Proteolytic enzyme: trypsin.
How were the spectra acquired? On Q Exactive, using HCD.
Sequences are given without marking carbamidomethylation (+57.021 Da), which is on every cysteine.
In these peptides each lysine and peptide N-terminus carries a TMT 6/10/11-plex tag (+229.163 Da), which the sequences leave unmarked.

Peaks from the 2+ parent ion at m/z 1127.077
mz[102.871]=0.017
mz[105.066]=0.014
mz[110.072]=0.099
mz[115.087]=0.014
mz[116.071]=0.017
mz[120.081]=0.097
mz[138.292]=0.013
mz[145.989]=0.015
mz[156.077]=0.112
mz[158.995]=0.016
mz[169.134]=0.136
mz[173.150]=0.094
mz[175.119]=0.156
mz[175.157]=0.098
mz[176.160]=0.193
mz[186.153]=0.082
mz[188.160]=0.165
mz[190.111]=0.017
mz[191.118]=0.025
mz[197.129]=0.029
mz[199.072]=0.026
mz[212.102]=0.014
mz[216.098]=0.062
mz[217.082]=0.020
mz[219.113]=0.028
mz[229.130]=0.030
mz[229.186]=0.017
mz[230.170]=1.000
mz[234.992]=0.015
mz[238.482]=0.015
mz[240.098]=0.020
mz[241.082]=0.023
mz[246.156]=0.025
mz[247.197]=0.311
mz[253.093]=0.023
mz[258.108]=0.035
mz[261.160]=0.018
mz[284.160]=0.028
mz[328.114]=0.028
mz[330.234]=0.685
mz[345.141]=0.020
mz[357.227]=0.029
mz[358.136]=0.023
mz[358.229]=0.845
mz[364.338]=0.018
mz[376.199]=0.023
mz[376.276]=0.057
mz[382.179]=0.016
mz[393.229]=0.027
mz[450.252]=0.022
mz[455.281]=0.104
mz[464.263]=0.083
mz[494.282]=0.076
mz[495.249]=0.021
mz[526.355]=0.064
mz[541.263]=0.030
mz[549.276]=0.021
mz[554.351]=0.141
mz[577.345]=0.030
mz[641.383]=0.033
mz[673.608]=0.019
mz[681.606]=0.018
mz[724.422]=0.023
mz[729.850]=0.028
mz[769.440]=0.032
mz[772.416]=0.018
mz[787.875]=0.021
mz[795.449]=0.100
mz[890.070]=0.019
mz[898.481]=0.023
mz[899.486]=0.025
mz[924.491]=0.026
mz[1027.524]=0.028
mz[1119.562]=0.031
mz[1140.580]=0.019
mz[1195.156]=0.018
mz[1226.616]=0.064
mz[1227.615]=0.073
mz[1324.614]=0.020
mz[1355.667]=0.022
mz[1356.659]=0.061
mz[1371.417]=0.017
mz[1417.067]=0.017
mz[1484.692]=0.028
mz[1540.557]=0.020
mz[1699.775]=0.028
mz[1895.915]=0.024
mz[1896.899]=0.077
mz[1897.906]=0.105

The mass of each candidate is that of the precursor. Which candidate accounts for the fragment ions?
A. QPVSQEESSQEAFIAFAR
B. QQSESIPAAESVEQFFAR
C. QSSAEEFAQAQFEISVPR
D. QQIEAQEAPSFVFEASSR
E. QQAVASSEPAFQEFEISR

Candidate A, QPVSQEESSQEAFIAFAR.

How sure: secure, 99%
Peak annotations:
175.119 → y(1)
246.156 → y(2)
393.229 → y(3)
464.263 → y(4)
577.345 → y(5)
724.422 → y(6)
795.449 → y(7)
924.491 → y(8)
1226.616 → y(11)
1355.667 → y(12)
1484.692 → y(13)
1699.775 → y(15)
1895.915 → y(17)
358.229 → b(1)
455.281 → b(2)
554.351 → b(3)
641.383 → b(4)
769.440 → b(5)
898.481 → b(6)
1027.524 → b(7)
229.130 → y(2)-NH3
376.199 → y(3)-NH3
330.234 → a(1)
526.355 → a(3)
169.134 → int. PV-CO
191.118 → int. AF-CO
197.129 → int. PV
199.072 → int. ES-H2O
216.098 → int. SQ
217.082 → int. ES
219.113 → int. AF
240.098 → int. QE-H2O
258.108 → int. QE
261.160 → int. FI
284.160 → int. PVS
345.141 → int. SQE
541.263 → int. PVSQE
120.081 → F immonium
230.170 → whole tag
899.486 → b(6) isotope
1227.615 → y(11) isotope